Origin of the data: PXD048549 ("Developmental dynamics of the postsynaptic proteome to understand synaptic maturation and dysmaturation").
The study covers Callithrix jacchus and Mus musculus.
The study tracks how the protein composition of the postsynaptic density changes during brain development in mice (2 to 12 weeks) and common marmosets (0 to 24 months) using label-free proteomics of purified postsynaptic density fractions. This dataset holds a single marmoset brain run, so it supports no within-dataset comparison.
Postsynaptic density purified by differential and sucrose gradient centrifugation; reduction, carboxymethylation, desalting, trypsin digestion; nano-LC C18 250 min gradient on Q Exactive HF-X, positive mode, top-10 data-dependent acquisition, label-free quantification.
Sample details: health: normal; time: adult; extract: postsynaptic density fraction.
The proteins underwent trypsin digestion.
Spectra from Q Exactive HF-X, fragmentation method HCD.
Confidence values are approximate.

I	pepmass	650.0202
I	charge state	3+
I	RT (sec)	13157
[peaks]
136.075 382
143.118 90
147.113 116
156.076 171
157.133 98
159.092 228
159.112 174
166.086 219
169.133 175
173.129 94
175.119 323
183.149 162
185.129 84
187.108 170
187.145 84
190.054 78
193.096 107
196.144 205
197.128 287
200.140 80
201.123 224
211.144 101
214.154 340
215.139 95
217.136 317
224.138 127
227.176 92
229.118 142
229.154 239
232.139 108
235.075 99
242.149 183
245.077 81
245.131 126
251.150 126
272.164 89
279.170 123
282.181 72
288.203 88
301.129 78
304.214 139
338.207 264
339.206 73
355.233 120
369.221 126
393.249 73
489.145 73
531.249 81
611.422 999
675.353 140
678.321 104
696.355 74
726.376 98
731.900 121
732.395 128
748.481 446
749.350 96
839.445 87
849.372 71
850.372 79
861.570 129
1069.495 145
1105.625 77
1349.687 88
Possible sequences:
1. QLLMLDEDEIHPLLIR 0.99
Elemental formula: C87H146N22O26S
Theoretical neutral mass: 1947.0499 Da
Mass error: -5.7 ppm
Share of listed intensity explained: 38%
Specificity: one end was not made by the enzyme
Order not fixed by the main ion series: Q1-L2, D6-E7, D8-E9, P12-L14
Explained peaks: 611.422 -> y5 | 748.481 -> y6 | 214.154 -> a2 | 175.119 -> y1 | 338.207 -> b3-NH3 | 242.149 -> b2 | 1069.495 -> b9-H2O | 675.353 -> y11²⁺ | 861.570 -> y7 | 732.395 -> y12²⁺ iso1 | 224.138 -> b2-H2O | 731.900 -> y12²⁺ | 355.233 -> b3 | 1349.687 -> y11 | 288.203 -> y2 | 1105.625 -> y9 | 489.145 -> internal DEDE